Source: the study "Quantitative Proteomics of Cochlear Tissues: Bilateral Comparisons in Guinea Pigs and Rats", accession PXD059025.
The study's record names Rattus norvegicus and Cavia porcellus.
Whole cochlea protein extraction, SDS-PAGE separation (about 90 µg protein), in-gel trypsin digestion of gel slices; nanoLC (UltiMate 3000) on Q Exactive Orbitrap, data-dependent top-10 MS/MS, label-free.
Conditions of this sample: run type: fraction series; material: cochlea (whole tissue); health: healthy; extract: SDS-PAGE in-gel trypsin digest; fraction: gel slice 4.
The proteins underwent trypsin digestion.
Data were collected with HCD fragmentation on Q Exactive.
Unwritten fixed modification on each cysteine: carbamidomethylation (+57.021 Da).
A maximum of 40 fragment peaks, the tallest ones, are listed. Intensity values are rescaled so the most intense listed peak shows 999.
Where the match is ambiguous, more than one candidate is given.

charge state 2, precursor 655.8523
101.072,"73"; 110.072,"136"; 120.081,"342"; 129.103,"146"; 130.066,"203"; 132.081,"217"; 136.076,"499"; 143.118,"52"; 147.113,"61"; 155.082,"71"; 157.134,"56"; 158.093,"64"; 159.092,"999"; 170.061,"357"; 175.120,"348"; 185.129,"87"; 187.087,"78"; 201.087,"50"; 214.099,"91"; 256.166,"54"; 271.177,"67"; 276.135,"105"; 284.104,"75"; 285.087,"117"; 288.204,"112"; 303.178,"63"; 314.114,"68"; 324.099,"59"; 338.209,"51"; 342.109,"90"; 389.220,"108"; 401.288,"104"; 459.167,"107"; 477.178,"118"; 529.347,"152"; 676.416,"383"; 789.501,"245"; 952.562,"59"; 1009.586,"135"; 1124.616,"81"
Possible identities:
1. WN[+0.9840]GYLFQLLR (99%)
Modified residues: deamidation on N2
Calculated mass: 1309.6819 Da
Precursor mass error: +6.2 ppm
Backbone bonds with an ion: 9 of 9
Precursor neutral mass: 1309.690 Da
Peak labels: 159.092 (imm W), 136.076 (imm Y), 676.416 (y5), 175.120 (y1), 120.081 (imm F), 789.501 (y6), 529.347 (y4), 1009.586 (y8), 285.087 (b2-17), 288.204 (y2), 389.220 (internal-LFQ), 276.135 (internal-FQ), 401.288 (y3), 342.109 (b3-17), 1124.616 (y9), 284.104 (b2-18), 101.072 (imm Q), 271.177 (y2-17), 158.093 (y1-17), 952.562 (y7)